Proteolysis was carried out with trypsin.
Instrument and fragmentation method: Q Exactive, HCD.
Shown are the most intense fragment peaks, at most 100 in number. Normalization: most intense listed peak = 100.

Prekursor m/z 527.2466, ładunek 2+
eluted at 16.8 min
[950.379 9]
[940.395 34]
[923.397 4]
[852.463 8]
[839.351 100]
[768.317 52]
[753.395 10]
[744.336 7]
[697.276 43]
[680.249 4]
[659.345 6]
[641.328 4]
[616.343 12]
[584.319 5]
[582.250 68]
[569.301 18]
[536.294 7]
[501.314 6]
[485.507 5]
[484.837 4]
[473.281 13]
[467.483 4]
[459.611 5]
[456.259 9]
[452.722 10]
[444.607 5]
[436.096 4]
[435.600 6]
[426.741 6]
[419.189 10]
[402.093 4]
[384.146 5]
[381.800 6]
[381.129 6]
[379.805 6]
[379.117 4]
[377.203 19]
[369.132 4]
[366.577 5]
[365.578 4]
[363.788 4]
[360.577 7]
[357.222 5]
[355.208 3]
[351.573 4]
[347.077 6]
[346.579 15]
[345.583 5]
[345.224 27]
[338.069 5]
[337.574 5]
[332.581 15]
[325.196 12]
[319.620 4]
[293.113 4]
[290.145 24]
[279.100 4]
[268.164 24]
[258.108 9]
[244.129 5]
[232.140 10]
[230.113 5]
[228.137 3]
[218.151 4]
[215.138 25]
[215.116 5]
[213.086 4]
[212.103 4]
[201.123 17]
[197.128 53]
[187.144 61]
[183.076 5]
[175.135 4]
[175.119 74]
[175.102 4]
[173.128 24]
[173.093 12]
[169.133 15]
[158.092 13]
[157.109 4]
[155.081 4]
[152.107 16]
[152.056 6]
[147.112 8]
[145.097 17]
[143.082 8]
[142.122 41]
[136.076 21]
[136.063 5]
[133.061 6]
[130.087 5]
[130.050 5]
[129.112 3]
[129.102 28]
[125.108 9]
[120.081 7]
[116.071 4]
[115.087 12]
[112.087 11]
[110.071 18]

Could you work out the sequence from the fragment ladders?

The precursor has m/z 527.2466 and charge 2+, which gives a neutral mass of 1052.479 Da.

Starting from water plus a proton (19.018), the y series reads from the C-terminus:
y1 175.119: +156.101 = R
y2 290.145: +115.026 = D
y3 419.189: +129.044 = E
y4 582.250: +163.061 = Y
y5 697.276: +115.026 = D
y6 768.317: +71.041 = A
y7 839.351: +71.034 = A
y8 940.395: +101.044 = T
End of the y ladder to MH+: 113.09 = L/I

The match is LTAADYEDR (calculated mass 1052.477 Da). Note that the steps do not separate L from I.

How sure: near certain, 99%
Ions assigned: 175.119 y1, 290.145 y2, 419.189 y3, 582.250 y4, 697.276 y5, 768.317 y6, 839.351 y7, 940.395 y8, 215.138 b2, 157.109 y1-H2O, 158.092 y1-NH3, 680.249 y5-NH3, 197.128 b2-H2O, 268.164 b3-H2O, 187.144 a2, 115.087 internal-AA-CO, 143.082 internal-AA, 145.097 internal-TA-CO, 155.081 internal-TA-H2O, 173.093 internal-TA, 244.129 internal-TAA, 258.108 internal-AAD, 293.113 internal-YE, 112.087 imm R-NH3, 129.112 imm R, 136.076 imm Y